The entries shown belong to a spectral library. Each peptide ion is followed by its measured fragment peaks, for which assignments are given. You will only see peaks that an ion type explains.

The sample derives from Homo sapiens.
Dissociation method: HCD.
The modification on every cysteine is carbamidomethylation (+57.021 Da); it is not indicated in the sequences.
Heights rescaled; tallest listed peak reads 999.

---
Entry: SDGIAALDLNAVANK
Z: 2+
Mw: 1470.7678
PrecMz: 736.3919
peaks:
- MZ: 129.103
  intensity: 181
  label: "y1-H2O"
- MZ: 147.113
  intensity: 98
  label: "y1"
- MZ: 203.067
  intensity: 276
  label: "b2"
- MZ: 242.150
  intensity: 178
  label: "int. GIA"
- MZ: 260.088
  intensity: 999
  label: "b3"
- MZ: 261.156
  intensity: 192
  label: "y2"
- MZ: 315.166
  intensity: 80
  label: "y3-NH3"
- MZ: 332.192
  intensity: 332
  label: "y3"
- MZ: 345.177
  intensity: 460
  label: "a4"
- MZ: 371.192
  intensity: 113
  label: "int. AALD"
- MZ: 373.172
  intensity: 145
  label: "b4"
- MZ: 414.198
  intensity: 179
  label: "int. DLNA"
- MZ: 431.261
  intensity: 252
  label: "y4"
- MZ: 497.235
  intensity: 138
  label: "b6-H2O"
- MZ: 502.297
  intensity: 163
  label: "y5"
- MZ: 515.245
  intensity: 120
  label: "b6"
- MZ: 616.338
  intensity: 181
  label: "y6"
- MZ: 729.431
  intensity: 230
  label: "y7"
- MZ: 844.454
  intensity: 527
  label: "y8"
- MZ: 957.536
  intensity: 517
  label: "y9"
- MZ: 1023.510
  intensity: 271
  label: "b11-H2O"
- MZ: 1028.578
  intensity: 530
  label: "y10"
- MZ: 1099.611
  intensity: 932
  label: "y11"
Match probability: 0.99

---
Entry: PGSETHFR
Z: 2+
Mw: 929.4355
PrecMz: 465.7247
peaks:
- MZ: 110.071
  intensity: 16
  label: "Imm-H"
- MZ: 127.086
  intensity: 84
  label: "a2"
- MZ: 155.082
  intensity: 140
  label: "b2"
- MZ: 175.118
  intensity: 111
  label: "y1"
- MZ: 239.114
  intensity: 15
  label: "int. TH"
- MZ: 242.114
  intensity: 33
  label: "b3"
- MZ: 322.187
  intensity: 97
  label: "y2"
- MZ: 379.684
  intensity: 30
  label: "y6-H2O²⁺"
- MZ: 388.686
  intensity: 80
  label: "y6²⁺"
- MZ: 408.195
  intensity: 18
  label: "y7-H2O²⁺"
- MZ: 417.198
  intensity: 99
  label: "y7²⁺"
- MZ: 456.724
  intensity: 149
  label: "precursor-H2O²⁺"
- MZ: 459.246
  intensity: 138
  label: "y3"
- MZ: 472.203
  intensity: 21
  label: "b5"
- MZ: 560.294
  intensity: 196
  label: "y4"
- MZ: 609.258
  intensity: 20
  label: "b6"
- MZ: 689.335
  intensity: 85
  label: "y5"
- MZ: 776.367
  intensity: 311
  label: "y6"
- MZ: 815.375
  intensity: 77
  label: "y7-H2O"
- MZ: 833.388
  intensity: 999
  label: "y7"
Match probability: 0.99

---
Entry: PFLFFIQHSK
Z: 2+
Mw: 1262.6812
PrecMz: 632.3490
peaks:
- MZ: 110.071
  intensity: 241
  label: "Imm-H"
- MZ: 120.081
  intensity: 999
  label: "Imm-F"
- MZ: 129.102
  intensity: 203
  label: "y1-H2O"
- MZ: 217.134
  intensity: 852
  label: "a2"
- MZ: 225.098
  intensity: 173
  label: "int. HS"
- MZ: 233.165
  intensity: 151
  label: "int. FL-CO"
- MZ: 234.145
  intensity: 199
  label: "y2"
- MZ: 245.128
  intensity: 788
  label: "b2"
- MZ: 261.159
  intensity: 90
  label: "int. FL"
- MZ: 353.157
  intensity: 41
  label: "int. QHS"
- MZ: 353.195
  intensity: 48
  label: "y3-H2O"
- MZ: 358.213
  intensity: 229
  label: "b3"
- MZ: 371.204
  intensity: 368
  label: "y3"
- MZ: 477.285
  intensity: 57
  label: "a4"
- MZ: 481.250
  intensity: 83
  label: "y4-H2O"
- MZ: 482.235
  intensity: 74
  label: "y4-NH3"
- MZ: 499.263
  intensity: 154
  label: "y4"
- MZ: 505.285
  intensity: 51
  label: "b4"
- MZ: 612.349
  intensity: 190
  label: "y5"
- MZ: 759.423
  intensity: 318
  label: "y6"
- MZ: 906.483
  intensity: 440
  label: "y7"
- MZ: 1001.565
  intensity: 50
  label: "y8-H2O"
- MZ: 1019.562
  intensity: 353
  label: "y8"
- MZ: 1166.628
  intensity: 139
  label: "y9"
Match probability: 0.99